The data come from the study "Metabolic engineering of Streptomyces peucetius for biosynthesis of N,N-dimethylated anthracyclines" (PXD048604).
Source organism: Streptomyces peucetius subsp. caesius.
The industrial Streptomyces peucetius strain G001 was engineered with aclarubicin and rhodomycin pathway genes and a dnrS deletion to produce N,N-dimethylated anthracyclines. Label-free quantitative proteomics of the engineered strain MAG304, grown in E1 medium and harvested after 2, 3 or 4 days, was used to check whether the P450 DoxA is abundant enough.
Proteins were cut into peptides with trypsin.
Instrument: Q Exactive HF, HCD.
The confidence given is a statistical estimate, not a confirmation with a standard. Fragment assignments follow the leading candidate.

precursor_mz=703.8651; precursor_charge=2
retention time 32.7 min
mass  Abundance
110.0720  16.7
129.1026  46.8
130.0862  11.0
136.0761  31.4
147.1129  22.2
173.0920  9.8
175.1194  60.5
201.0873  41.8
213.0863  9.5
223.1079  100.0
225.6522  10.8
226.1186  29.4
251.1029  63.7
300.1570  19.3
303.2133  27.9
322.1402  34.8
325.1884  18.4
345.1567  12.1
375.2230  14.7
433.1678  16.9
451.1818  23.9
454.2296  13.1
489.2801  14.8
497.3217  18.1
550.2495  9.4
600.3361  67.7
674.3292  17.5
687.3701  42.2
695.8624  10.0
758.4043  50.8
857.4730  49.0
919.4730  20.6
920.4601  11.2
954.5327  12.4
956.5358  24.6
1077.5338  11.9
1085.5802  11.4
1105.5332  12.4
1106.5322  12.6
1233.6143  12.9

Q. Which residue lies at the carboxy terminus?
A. Lysine [K].

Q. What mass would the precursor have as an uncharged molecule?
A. 1405.716 Da = 2 × (m/z − 1.00728).

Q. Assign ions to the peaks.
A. y1 +K at 147.1129 | y3 +VE at 375.2230 | y5 +PQ at 600.3361 | y6 +S at 687.3701 | y7 +A at 758.4043 | y8 +V at 857.4730 | y9 +V at 956.5358 | y10 +E at 1085.5802 | b2 +SY at 251.1029 | b3 +A at 322.1402 | b4 +E at 451.1818 | b5 +V at 550.2495 | y1-H2O at 129.1026 | y1-NH3 at 130.0862 | b4-H2O at 433.1678 | a2 at 223.1079 | int. AE-CO at 173.0920 | int. AE at 201.0873 | int. PQ at 226.1186 | int. AEV at 300.1570 | int. PQV at 325.1884 | int. PQVE at 454.2296 | imm(Y) at 136.0761

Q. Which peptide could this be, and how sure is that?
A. SYAEVVASPQVEK [99%]